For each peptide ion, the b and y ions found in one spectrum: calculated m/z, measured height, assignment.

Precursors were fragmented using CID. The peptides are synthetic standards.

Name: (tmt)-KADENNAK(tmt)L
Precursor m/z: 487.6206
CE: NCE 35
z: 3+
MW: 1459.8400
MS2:
451.23 = 100.0 b6^2
560.40 = 86.7 y3
394.21 = 80.0 b5^2
429.30 = 60.0 b2
544.33 = 40.0 b3
673.37 = 33.3 b4
459.27 = 26.7 y6^2
665.38 = 26.7 b8^2
674.44 = 26.7 y4
337.72 = 20.0 y4^2
272.67 = 13.3 b3^2
787.41 = 13.3 b5
337.19 = 6.7 b4^2
358.27 = 6.7 b1
489.36 = 6.7 y2
788.48 = 6.7 y5

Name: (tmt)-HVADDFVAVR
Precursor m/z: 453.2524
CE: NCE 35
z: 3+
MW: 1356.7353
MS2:
384.20 = 100.0 b5^2
345.22 = 61.0 y3
367.23 = 30.0 b1
326.68 = 28.0 b4^2
821.42 = 24.0 y7
269.17 = 23.0 b3^2
591.36 = 22.0 y5
767.39 = 17.0 b5
466.30 = 16.0 b2
507.27 = 14.0 b7^2
457.73 = 13.0 b6^2
706.39 = 13.0 y6
233.65 = 12.0 b2^2
537.33 = 7.0 b3
592.32 = 7.0 b9^2
914.46 = 7.0 b6
274.19 = 6.0 y2
542.78 = 6.0 b8^2
175.12 = 5.0 y1
652.36 = 4.0 b4
892.45 = 4.0 y8
222.65 = 3.0 y4^2
296.18 = 3.0 y5^2
446.73 = 2.0 y8^2
496.26 = 2.0 y9^2
184.12 = 1.0 b1^2
353.70 = 1.0 y6^2

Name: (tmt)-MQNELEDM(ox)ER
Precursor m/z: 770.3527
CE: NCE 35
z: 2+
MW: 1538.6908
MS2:
1089.51 = 100.0 b7
451.20 = 44.0 y3
974.48 = 42.0 b6
695.27 = 26.0 y5
732.35 = 25.0 b4
566.22 = 20.0 y4
808.35 = 14.0 y6
845.44 = 13.0 b5
1365.59 = 13.0 b9
361.21 = 11.0 b1
489.27 = 8.0 b2
1179.49 = 8.0 y9
603.31 = 7.0 b3
1051.44 = 6.0 y8
1236.54 = 6.0 b8
937.39 = 4.0 y7
304.16 = 3.0 y2